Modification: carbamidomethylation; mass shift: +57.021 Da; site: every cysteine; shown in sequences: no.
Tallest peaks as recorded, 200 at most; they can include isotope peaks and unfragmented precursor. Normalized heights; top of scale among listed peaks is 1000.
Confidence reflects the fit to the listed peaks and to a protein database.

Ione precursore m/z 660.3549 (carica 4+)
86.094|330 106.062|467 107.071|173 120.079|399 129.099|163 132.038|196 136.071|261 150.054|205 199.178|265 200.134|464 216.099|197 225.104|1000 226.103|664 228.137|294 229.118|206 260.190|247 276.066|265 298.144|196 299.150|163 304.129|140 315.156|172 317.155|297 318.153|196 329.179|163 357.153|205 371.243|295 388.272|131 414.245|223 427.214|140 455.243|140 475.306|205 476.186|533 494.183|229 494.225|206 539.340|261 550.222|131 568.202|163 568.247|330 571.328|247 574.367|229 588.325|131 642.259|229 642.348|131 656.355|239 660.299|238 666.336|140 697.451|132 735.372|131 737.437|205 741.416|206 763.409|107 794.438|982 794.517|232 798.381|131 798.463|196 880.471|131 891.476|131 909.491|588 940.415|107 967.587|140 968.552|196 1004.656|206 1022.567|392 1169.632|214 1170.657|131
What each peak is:
574.367,y5
737.437,y6 +Y
455.243,y8(2+) +DG
1022.567,y9 +L
1169.632,y10 +F
228.137,b2 +NI
968.552,b9
891.476,y8-H2O
Best match: NIVTEQLVALIDCFLDGYVSQLK - 90%
Calculated mass: 2637.3724 Da | Error: +6.9 ppm | Share of listed intensity explained: 11% | Backbone bonds with an ion: 7 of 22 | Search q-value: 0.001 | Protein: Nuclear pore complex protein Nup133 (NUP133, Q8WUM0) | Position in protein: 799-821

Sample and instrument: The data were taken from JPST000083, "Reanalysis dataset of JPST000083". Organism of origin: Homo sapiens. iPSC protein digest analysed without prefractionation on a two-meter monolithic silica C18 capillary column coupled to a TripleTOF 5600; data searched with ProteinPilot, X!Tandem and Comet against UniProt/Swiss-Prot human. Enzyme used for proteolysis: trypsin. MS/MS acquired on TripleTOF 5600.